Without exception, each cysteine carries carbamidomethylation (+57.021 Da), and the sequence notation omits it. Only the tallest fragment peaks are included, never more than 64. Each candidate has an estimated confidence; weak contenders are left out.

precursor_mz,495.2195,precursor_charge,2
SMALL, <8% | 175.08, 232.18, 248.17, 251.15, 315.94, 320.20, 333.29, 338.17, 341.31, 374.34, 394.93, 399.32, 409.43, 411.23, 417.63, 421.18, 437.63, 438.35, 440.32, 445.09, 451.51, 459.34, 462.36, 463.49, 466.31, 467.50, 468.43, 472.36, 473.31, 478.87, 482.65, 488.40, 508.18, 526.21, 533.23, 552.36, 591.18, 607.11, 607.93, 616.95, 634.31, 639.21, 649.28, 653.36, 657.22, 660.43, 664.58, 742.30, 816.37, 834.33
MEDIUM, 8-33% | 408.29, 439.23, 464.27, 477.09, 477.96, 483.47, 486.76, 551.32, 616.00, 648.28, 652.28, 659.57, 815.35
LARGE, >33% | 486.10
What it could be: {"SSYTSMTGR": "almost certain, 99%"}
Mods: none | Chemical formula: C39H64N12O16S | Calculated monoisotopic mass: 988.4284 Da | Mass error: -4.0 ppm | Matched intensity: 56% | Backbone bonds with an ion: 6 of 8 | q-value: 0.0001
Peaks accounted for: y(2) at 232.18; b(3)-H2O at 320.20; y(3) at 333.29; b(3) at 338.17; y(7)(2+) at 408.29; a(4) at 411.23; b(4)-H2O at 421.18; b(4) at 439.23; b(4) M+1 at 440.32; y(4) at 464.27; precursor-H2O(2+) at 486.10; b(5)-H2O at 508.18; b(5) at 526.21; y(5) at 551.32; y(5) M+1 at 552.36; y(6)-H2O at 634.31; b(6)-H2O at 639.21; y(6) at 652.28; y(6) M+1 at 653.36; b(6) at 657.22; b(8) or y(7) at 815.35

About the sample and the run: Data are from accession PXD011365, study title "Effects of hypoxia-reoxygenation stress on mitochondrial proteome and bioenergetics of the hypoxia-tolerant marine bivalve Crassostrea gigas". In terms of species, the sample is from Magallana gigas. Sample conditions: material: gill mitochondria; extract: phosphoprotein-enriched mitochondrial proteins. Digestion of the proteins employed trypsin. Low-resolution MS/MS; allow 0.5 m/z on fragment masses.